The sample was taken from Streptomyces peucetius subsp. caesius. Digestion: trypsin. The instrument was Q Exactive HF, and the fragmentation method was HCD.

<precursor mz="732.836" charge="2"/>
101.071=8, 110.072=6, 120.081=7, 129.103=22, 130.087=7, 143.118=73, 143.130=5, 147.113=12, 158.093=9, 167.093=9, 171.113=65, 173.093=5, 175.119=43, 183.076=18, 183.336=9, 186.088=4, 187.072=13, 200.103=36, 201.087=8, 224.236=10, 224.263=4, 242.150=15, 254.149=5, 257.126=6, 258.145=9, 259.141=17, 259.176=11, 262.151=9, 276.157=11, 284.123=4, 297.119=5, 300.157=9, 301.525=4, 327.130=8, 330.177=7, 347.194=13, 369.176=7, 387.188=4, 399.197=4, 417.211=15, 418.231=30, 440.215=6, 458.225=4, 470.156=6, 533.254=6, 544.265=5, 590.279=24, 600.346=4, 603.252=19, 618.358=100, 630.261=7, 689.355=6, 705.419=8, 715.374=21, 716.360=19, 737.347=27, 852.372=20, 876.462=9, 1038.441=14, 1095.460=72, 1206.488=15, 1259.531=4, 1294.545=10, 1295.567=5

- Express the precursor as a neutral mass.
  Using (m/z − 1.00728) × 2, the mass is 1463.657 Da.

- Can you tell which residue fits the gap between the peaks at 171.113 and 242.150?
  Gap 71.037: alanine (A), residue mass 71.037.

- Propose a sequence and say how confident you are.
  * AVAQGGEDFGDAAEK (99%)

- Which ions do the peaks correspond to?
  143.118 is a2, 1095.460 is y11, 171.113 is b2, 200.103 is AQ internal, 418.231 is y4, 737.347 is y7, 590.279 is y6, 129.103 is y1-H2O, 852.372 is y8, 603.252 is y12-H2O++, 183.076 is AE-H2O internal, 1206.488 is y12-NH3, 242.150 is b3, 1038.441 is y10, 187.072 is GE internal, 347.194 is y3, 147.113 is y1, 276.157 is y2, 1294.545 is y13, 258.145 is y2-H2O, 158.093 is QG-CO internal, 101.071 is immonium Q, 201.087 is AE internal, 369.176 is y7++, 120.081 is immonium F, 130.087 is y1-NH3, 533.254 is y5, 257.126 is AQG internal, 173.093 is AE-CO internal, 186.088 is QG internal

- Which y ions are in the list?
  y1, y2, y3, y4, y5, y6, y7, y8, y10, y11 and y13.

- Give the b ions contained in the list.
  b2 and b3.

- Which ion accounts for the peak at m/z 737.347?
  mz=737.347; ion=y7; description=the last 7 residues (FGDAAEK), charge 1+